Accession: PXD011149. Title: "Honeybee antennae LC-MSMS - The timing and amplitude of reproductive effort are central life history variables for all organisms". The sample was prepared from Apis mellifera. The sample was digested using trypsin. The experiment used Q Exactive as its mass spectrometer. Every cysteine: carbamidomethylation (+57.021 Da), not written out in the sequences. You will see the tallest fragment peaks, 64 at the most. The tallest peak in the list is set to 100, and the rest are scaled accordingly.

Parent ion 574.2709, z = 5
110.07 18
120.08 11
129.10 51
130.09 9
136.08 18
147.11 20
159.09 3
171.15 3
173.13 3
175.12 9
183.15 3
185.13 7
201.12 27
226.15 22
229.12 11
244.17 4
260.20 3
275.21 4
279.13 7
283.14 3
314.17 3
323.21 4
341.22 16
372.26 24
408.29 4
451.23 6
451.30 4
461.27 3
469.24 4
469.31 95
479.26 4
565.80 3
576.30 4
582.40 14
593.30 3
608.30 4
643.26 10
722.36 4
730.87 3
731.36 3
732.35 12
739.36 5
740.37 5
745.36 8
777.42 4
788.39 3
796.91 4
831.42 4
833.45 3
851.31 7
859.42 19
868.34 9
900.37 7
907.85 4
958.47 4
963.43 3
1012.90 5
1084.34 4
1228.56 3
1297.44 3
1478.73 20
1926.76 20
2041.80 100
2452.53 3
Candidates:
* DILHEHNVDDNEDHDENMIIPPKK (prob. 99%)
Modifications: none
Formula: C121H187N35O44S
Theoretical neutral mass: 2866.3192 Da
Error: -0.4 ppm
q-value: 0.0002
Order not shown by the fragments: D1-I2, L3-H4, N7-V8, D9-E16, M18-I19
Interpreted peaks: 2041.80 [b(17)], 469.31 [y(4)], 129.10 [y(1)-H2O], 201.12 [a(2)], 372.26 [y(3)], 226.15 [PK internal], 147.11 [y(1)], 110.07 [H immonium], 582.40 [y(5)], 229.12 [b(2)], 643.26 [b(16) 3+], 130.09 [y(1)-NH3], 745.36 [b(6)], 1012.90 [b(17)-NH3 2+], 323.21 [PPK internal], 958.47 [b(8)], 275.21 [y(2)], 608.30 [b(5)], 451.30 [y(4)-H2O], 479.26 [b(4)]